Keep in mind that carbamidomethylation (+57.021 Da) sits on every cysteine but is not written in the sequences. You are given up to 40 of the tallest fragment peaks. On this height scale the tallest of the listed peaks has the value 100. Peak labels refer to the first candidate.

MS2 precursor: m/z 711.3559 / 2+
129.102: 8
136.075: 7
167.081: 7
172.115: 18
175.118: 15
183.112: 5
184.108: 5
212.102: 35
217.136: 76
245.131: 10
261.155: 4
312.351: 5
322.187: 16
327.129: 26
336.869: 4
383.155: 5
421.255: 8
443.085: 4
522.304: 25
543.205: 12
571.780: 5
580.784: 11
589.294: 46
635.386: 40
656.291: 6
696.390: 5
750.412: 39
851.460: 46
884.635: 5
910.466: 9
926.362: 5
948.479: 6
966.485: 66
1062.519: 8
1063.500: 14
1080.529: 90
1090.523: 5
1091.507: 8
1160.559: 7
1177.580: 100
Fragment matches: {"175.118": "y_1", "322.187": "y_2", "421.255": "y_3", "522.304": "y_4", "635.386": "y_5", "750.412": "y_6", "851.460": "y_7", "966.485": "y_8", "1080.529": "y_9", "1177.580": "y_10", "589.294": "y_10++", "245.131": "b_2", "948.479": "y_8-H2O", "1062.519": "y_9-H2O", "1063.500": "y_9-NH3", "1160.559": "y_10-NH3", "580.784": "y_10-NH3++", "217.136": "a_2", "184.108": "int(PN-CO)", "212.102": "int(PN)", "327.129": "int(PND)", "543.205": "int(PNDTD)", "656.291": "int(PNDTDL)"}
What it could be: {"MLPNDTDLTVFR": 0.99}
Modifications: none | Chemical formula: C62H100N16O20S | Calculated mass: 1420.7021 Da | Intensity explained: 86% | Bond coverage: 10 of 11 | Protein: Vacuolar membrane protease (Fjoh_0871, A5FLL2) | Species: Flavobacterium johnsoniae | Neutral mass: 1420.697 Da | Stretches of unproven order: M1-L2

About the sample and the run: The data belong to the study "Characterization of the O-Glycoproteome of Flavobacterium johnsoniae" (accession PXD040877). The material is from Flavobacterium johnsoniae UW101. Sample conditions: strain: UW101; extract: SDS-PAGE gel bands, trypsin digest. The digestion used trypsin. The mass spectrometer was Orbitrap Fusion Lumos.